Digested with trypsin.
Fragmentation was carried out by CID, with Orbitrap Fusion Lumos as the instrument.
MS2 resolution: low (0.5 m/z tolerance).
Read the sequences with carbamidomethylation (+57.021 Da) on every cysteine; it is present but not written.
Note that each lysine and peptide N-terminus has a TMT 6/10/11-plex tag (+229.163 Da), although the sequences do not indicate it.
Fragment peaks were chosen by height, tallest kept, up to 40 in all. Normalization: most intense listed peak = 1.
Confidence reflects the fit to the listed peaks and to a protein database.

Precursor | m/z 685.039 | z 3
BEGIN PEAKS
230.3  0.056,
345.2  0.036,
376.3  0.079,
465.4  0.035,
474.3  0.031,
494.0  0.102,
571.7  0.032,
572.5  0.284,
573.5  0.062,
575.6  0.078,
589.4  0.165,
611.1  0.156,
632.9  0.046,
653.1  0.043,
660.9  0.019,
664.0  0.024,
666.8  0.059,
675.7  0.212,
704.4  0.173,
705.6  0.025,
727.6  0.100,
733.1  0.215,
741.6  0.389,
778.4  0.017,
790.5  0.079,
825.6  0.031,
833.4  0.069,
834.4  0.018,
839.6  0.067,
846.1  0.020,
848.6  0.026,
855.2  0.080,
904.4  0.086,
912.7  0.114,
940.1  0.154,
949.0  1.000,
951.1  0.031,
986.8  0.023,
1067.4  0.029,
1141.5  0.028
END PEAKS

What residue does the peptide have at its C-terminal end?
Lysine (K).

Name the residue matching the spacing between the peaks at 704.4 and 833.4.
Gap: 129.0 | Match: glutamate (E) | Residue mass: 129.0

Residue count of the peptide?
The peptide is 12 residues long.

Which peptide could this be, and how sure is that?
DEDDEAYGKPVK
Posterior probability: 0.99

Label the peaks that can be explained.
y1 (376.3); y3 (572.5); y4++ (465.4); y5 (986.8); y5++ (494.0); y6++ (575.6); y7++ (611.1); y8++ (675.7); y9++ (733.1); y11++ (855.2); b1 (345.2); b2 (474.3); b3 (589.4); b4 (704.4); b5 (833.4); b6 (904.4); b7 (1067.4); b9++ (741.6); b11++ (839.6); y4-NH3 (912.7); y3 iso1 (573.5); b4 iso1 (705.6); b5 iso1 (834.4)

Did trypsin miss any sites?
No missed cleavages.

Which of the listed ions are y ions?
y1, y3, y4, y5, y6, y7, y8, y9 and y11.

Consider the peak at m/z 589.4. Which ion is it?
Ion b3 is the peak at m/z 589.4: the first 3 residues (DED), charge 1+.